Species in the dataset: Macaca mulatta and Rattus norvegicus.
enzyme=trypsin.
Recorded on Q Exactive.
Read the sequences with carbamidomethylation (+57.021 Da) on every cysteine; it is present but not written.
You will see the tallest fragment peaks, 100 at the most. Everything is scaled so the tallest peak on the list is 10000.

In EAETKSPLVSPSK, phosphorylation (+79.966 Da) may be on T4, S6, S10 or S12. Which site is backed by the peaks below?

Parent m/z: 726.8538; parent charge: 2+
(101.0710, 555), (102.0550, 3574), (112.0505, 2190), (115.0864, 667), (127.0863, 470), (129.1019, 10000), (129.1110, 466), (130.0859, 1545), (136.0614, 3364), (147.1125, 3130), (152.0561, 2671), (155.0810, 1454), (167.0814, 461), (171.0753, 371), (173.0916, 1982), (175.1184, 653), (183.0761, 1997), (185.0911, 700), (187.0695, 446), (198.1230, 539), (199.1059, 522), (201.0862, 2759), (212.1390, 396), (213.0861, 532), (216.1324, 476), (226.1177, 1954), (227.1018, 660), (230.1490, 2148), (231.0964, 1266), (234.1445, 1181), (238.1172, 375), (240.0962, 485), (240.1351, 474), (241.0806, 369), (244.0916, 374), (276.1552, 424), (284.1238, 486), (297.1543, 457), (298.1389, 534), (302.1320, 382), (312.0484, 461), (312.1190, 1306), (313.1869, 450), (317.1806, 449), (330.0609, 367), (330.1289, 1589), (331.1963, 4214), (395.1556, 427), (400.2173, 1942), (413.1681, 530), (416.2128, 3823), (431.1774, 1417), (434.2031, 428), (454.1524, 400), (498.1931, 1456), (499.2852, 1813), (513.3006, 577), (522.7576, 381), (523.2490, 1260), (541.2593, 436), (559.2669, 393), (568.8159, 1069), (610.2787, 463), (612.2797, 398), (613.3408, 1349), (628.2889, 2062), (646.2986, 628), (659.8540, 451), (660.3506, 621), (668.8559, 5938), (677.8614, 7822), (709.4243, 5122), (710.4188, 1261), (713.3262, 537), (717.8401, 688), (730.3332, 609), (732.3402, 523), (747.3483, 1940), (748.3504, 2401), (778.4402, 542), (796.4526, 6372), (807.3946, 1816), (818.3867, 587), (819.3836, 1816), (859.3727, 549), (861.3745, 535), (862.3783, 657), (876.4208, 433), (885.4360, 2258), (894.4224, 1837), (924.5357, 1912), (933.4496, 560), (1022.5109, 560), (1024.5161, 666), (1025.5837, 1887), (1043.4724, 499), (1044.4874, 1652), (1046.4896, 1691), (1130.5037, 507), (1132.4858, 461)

S10 is the modified position, so the peptide reads EAETKSPLVS[+79.9663]PSK. Fits S10, not S12: y2 at 234.1445, y3 at 331.1963 and b11++ at 610.2787. Placement on S10 fits y4 at 498.1931, b6 at 646.2986 and y7 at 807.3946; placement on S6 does not. Fits S10, not T4: y4 at 498.1931, y7 at 807.3946 and y8 at 894.4224.

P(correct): 99%
Peaks accounted for: 129.1019 y1-H2O, 677.8614 precursor-H3PO4++, 796.4526 y8-H3PO4, 709.4243 y7-H3PO4, 331.1963 y3, 102.0550 a1, 147.1125 y1, 201.0862 b2, 230.1490 internal-TK, 628.2889 b6-H2O, 183.0761 b2-H2O, 173.0916 a2, 400.2173 y4-H3PO4, 924.5357 y9-H3PO4, 1025.5837 y10-H3PO4, 894.4224 y8, 807.3946 y7, 499.2852 y5-H3PO4, 330.1289 b3, 130.0859 y1-NH3, 498.1931 y4, 431.1774 b4, 613.3408 y12-H3PO4++, 312.1190 b3-H2O, 231.0964 internal-ET, 234.1445 y2, 185.0911 internal-SP, 717.8401 precursor-H2O++, 1024.5161 b10-H3PO4, 646.2986 b6, 513.3006 y10-H3PO4++, 1022.5109 y9, 213.0861 internal-ET-H2O, 413.1681 b4-H2O, 216.1324 y2-H2O, 610.2787 b11++, 167.0814 internal-SP-H2O, 313.1869 y3-H2O, 317.1806 internal-TKS, 541.2593 b5-H2O, 876.4208 y8-H2O, 212.1390 internal-TK-H2O, 559.2669 b5, 302.1320 a3